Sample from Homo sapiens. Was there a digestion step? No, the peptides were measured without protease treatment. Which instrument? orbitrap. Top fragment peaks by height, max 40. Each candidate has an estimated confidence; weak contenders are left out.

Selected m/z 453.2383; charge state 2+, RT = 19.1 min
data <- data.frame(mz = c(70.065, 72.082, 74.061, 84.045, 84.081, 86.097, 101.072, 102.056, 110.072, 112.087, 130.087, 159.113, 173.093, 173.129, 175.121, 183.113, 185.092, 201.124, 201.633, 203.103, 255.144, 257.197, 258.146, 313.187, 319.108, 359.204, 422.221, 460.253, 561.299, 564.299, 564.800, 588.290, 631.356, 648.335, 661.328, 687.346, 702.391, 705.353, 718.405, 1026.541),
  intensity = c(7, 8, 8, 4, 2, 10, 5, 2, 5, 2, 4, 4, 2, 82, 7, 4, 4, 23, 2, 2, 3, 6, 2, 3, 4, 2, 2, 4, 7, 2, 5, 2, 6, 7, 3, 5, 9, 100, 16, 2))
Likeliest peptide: TVGSTSTPR (prob. 99%)
Modifications: none
Elemental formula: C36H64N12O15
Share of listed intensity explained: 71%
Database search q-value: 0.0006
Protein match: Membrane-associated tyrosine- and threonine-specific cdc2-inhibitory kinase (PKMYT1, Q99640)
Location: 449-457
Order taken from the database: T1-V2, S6-P8
Explained peaks: Imm-P (70.065), Imm-V (72.082), a1 (74.061), Imm-R-NH3 (112.087), a2 (173.129), y1 (175.121), b2-H2O (183.113), b2 (201.124), y2-NH3 (255.144), b3 (258.146), y4 (460.253), y5 (561.299), y6 (648.335), y7-H2O (687.346), y7 (705.353)